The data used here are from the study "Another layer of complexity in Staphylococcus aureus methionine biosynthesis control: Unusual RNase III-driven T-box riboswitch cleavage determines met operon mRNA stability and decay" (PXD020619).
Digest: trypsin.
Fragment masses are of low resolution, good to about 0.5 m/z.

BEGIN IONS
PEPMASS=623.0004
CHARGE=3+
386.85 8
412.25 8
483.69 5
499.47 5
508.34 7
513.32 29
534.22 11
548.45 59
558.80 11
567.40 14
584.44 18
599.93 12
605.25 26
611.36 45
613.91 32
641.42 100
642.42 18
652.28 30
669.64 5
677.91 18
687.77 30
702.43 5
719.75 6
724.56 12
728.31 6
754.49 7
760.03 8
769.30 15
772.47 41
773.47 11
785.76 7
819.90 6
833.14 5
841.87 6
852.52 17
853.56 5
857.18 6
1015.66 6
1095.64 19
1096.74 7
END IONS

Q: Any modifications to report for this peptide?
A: Yes, it bears a heavy SILAC label on K1 and a heavy SILAC label on R16.

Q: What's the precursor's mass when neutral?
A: Result 1865.979 Da; calc: (m/z − 1.00728) × 3.

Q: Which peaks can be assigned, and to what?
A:
412.25  y3
513.32  y4
584.44  y5
641.42  y6
772.47  y7
386.85  y7++
1015.66  y9
508.34  y9++
702.43  y12++
760.03  y13++
611.36  b5
724.56  b6
852.52  b7
483.69  b8++
1095.64  b9
548.45  b9++
613.91  b10++
677.91  b12++
728.31  b13++
841.87  b15++
567.40  y5-NH3
754.49  y7-H2O
499.47  y9-H2O++
857.18  y15-H2O++
833.14  b15-H2O++
773.47  y7 M+1
853.56  b7 M+1
1096.74  b9 M+1

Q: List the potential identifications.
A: K[Label:13C(6)15N(2)]VIDFLQNEMGATNIR[Label:13C(6)15N(4)] (confidence 99%)

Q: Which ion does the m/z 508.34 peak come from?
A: Peak at m/z 508.34, assigned y9++: the last 9 residues (NEMGATNIR), charge 2+.